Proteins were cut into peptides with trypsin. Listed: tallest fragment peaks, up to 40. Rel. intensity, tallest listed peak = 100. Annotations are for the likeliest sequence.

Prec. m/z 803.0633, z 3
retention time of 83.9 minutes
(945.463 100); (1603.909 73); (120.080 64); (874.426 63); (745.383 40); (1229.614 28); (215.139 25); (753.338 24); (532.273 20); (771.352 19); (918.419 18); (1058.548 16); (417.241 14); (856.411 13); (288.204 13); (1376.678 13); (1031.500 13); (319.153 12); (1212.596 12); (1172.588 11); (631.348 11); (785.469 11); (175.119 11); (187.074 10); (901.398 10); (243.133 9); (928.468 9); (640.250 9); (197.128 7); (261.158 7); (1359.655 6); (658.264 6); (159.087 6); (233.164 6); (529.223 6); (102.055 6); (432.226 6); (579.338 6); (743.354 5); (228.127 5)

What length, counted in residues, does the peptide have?
Its length is 21 residues.

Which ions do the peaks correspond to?
175.119 -> y1 +R; 288.204 -> y2 +L; 417.241 -> y3 +E; 532.273 -> y4 +D; 745.383 -> y6 +NV; 874.426 -> y7 +E; 945.463 -> y8 +A; 1058.548 -> y9 +L; 1172.588 -> y10 +N; 1229.614 -> y11 +G; 1376.678 -> y12 +F; 243.133 -> b2 +EI; 658.264 -> b6; 771.352 -> b7 +I; 918.419 -> b8 +F; 1031.500 -> b9 +L; 856.411 -> y7-H2O; 1359.655 -> y12-NH3; 753.338 -> b7-H2O; 901.398 -> b8-NH3; 102.055 -> a1; 215.139 -> a2; 743.354 -> a7; 233.164 -> int(IF-CO); 261.158 -> int(IF); 432.226 -> int(LFGN); 120.080 -> immonium F

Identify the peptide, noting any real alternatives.
EIGEDNIFLFGNLAENVDELR [firm]

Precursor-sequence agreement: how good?
Error in ppm: -0.9 (calculated m/z 803.0640).

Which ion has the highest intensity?
m/z 945.463 is identified as y8, representing the last 8 residues (AENVDELR), charge 1+.

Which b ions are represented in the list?
b2, b6, b7, b8 and b9.